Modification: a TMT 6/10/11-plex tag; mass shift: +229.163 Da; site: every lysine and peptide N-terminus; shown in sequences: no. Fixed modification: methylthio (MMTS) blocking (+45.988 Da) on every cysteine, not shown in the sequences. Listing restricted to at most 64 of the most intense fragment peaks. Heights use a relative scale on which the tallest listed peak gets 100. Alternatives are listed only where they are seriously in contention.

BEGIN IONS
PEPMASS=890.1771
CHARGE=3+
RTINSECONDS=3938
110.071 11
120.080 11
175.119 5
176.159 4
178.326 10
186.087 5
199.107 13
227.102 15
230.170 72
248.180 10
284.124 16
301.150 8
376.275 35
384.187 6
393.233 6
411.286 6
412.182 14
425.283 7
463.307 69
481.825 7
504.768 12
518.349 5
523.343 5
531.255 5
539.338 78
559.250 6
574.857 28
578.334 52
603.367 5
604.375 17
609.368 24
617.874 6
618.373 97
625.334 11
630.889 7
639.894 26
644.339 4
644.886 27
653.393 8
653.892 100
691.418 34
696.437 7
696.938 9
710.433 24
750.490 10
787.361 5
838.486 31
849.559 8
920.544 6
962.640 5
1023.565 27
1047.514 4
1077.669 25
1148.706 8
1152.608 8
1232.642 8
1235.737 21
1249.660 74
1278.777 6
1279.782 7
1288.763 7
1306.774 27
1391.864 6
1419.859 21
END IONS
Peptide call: YKVLN[Deamidated]ASAIPEGQFIDSK, probability 99%
PTMs: deamidation on N5; Theoretical neutral mass: 2667.5092 Da; Precursor mass error: +0.1 ppm; Backbone bonds with an ion: 16 of 17; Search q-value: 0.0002
Ion assignments:
376.28 y1
463.31 y2
578.33 y3
691.42 y4
838.49 y5
1023.57 y7
1152.61 y8
1249.66 y9
625.33 y9^2+
393.23 b1
750.49 b2
849.56 b3
425.28 b3^2+
962.64 b4
481.83 b4^2+
1077.67 b5
539.34 b5^2+
1148.71 b6
574.86 b6^2+
1235.74 b7
618.37 b7^2+
1306.77 b8
653.89 b8^2+
1419.86 b9
710.43 b9^2+
1232.64 y9-NH3
609.37 b7-H2O^2+
1288.76 b8-H2O
644.89 b8-H2O^2+
1278.78 a8
1391.86 a9
186.09 int GQ
199.11 int PE-CO
227.10 int PE
284.12 int PEG
412.18 int PEGQ
559.25 int PEGQF
120.08 immonium F
230.17 whole tag
1279.78 a8 13C

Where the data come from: organism=Mus musculus. Conditions of this sample: strain: C57BL/6J; material: quadriceps muscle; extract: TiO2 phosphopeptide enrichment (acetyl-lysine flow-through); sex: female; mixed groups: young, aged, aged + Corylin, pooled reference. Enzyme used for proteolysis: trypsin. Acquisition instrument: Orbitrap Fusion Lumos.